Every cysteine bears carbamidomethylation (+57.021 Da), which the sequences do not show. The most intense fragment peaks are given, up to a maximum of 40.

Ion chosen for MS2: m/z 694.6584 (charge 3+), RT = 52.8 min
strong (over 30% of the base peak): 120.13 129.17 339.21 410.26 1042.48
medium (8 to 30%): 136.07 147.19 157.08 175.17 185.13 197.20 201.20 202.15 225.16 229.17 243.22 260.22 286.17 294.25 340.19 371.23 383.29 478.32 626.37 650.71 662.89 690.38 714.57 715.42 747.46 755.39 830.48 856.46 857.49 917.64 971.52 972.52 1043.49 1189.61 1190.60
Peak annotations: y1 175.17; y3 383.29; y5 626.37; y6 755.39; y7 856.46; y8 971.52; y9 1042.48; y10 1189.61; b2 225.16; b3 339.21; b4 410.26; y1-H2O 157.08; y2-NH3 229.17; y12-H2O++ 714.57; b7-H2O 747.46; a2 197.20; immonium F 120.13; y7 isotope 857.49; y8 isotope 972.52; y9 isotope 1043.49; y10 isotope 1190.60
Proposed peptide: [-17.0265]-QLNALNQQFADTEQDHAR
Estimated probability: 99%
Molecular formula: C87H132N28O32
Calculated mass: 2080.9562 Da
Backbone bonds with an ion: 11 of 17
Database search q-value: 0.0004
Observed mass: 2080.953 Da
Order not shown by the fragments: Q1-L2, L5-Q8, Q14-D15, H16-A17

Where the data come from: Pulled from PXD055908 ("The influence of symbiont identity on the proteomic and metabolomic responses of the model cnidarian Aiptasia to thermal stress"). The analysed material came from Exaiptasia diaphana. Enzyme: trypsin. The spectra come from Orbitrap Fusion Lumos, and fragmentation was by HCD. Expect fragment mass errors of up to 0.5 m/z.